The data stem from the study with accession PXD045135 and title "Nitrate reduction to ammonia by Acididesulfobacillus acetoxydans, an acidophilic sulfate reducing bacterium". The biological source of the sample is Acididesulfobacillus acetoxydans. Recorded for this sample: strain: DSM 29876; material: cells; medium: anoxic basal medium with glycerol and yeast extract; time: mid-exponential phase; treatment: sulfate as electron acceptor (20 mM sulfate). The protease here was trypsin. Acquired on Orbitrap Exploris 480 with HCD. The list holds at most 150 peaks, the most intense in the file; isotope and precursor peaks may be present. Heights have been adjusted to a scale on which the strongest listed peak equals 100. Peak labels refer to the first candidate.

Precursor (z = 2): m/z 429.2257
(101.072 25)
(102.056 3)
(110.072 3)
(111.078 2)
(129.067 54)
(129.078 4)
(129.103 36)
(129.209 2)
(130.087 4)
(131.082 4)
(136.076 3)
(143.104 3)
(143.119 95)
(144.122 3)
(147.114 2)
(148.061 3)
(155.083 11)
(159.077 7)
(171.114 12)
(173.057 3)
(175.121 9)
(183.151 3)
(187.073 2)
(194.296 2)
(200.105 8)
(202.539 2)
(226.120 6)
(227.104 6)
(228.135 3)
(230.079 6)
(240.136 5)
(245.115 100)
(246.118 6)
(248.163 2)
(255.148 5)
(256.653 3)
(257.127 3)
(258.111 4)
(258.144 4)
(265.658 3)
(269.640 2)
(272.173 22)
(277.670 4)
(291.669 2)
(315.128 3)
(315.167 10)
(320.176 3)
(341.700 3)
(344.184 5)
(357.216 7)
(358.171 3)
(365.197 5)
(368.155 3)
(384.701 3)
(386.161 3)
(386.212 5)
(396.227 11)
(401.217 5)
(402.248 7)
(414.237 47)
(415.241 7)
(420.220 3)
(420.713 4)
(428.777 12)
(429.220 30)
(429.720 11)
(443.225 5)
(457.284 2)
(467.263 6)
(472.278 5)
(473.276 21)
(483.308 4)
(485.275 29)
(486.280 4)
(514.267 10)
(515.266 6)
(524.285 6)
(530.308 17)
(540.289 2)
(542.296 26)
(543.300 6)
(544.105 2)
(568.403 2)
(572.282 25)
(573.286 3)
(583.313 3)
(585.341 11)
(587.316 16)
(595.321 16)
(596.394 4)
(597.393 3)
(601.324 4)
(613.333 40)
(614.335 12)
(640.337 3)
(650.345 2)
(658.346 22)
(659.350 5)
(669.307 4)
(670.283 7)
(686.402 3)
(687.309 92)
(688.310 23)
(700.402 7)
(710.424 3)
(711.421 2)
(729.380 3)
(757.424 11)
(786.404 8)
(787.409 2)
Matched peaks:
148.061: y1 +E
245.115: y2 +P
344.184: y3 +V
472.278: y4 +K
601.324: y5 +E
658.346: y6 +G
729.380: y7 +A
365.197: y7²⁺
786.404: y8 +G
129.067: b2 +AG
200.105: b3 +A
257.127: b4 +G
514.267: b6 +EK
613.333: b7 +V
227.104: y2-H2O
583.313: y5-H2O
640.337: y6-H2O
384.701: y8-H2O²⁺
368.155: b5-H2O
595.321: b7-H2O
101.072: a2
585.341: a7
420.220: p-H2O²⁺
420.713: p-NH3²⁺
258.111: AGE internal
315.167: GEK internal
357.216: EKV internal
414.237: GEKV internal
102.056: imm. E
246.118: y2 iso1
415.241: GEKV internal iso1
515.266: b6 iso1
614.335: b7 iso1
659.350: y6 iso1
787.409: y8 iso1
Ranking:
  AGAGEKVPE: very high, 99%
Molecular formula: C36H60N10O14
Theoretical neutral mass: 856.4290 Da
Explained intensity: 39%
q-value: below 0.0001
Protein match: Uncharacterized protein (DEACI_2541, A0A8S0WZP4)
Location: 71-79
Neutral mass: 856.437 Da
Probable co-eluting peptide: TGLNPQTK/2 at m/z 429.74, with y1 147.114, b2 159.077, y2 248.163, y4 473.276, y5 587.316, y6 700.402, y7 757.424